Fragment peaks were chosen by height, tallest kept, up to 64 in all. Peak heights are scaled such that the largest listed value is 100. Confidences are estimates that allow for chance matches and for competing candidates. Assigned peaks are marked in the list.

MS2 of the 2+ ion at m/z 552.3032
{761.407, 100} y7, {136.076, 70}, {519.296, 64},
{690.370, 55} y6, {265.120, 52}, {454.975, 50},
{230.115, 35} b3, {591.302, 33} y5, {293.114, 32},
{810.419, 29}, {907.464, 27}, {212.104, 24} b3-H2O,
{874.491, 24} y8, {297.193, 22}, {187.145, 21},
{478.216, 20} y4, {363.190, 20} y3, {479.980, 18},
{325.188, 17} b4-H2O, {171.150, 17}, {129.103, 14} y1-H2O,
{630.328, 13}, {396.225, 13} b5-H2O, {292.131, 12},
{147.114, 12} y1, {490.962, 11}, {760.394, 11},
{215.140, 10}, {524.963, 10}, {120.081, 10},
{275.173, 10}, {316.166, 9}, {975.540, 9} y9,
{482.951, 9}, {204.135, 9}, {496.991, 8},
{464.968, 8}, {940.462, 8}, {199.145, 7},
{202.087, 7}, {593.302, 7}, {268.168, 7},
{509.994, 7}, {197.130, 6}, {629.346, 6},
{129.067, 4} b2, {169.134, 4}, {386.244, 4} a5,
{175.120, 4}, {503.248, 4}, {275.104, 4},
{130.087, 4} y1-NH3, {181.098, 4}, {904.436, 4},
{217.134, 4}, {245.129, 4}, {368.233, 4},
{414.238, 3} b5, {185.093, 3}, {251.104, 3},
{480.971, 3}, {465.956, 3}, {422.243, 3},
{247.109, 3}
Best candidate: GATLAVIDSEK
Estimated confidence: confident, 99%
Mods: none | Chemical formula: C47H82N12O18 | Theoretical neutral mass: 1102.5870 Da | Mass error: +4.4 ppm | Explained intensity: 38% | Source protein: Early activation antigen CD69 (CD69, Q07108) | Protein positions: 117-127 | Species: Homo sapiens | Residues the ladder does not order: G1-A2, S9-E10

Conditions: Derived from Homo sapiens. Fragmentation was carried out by HCD.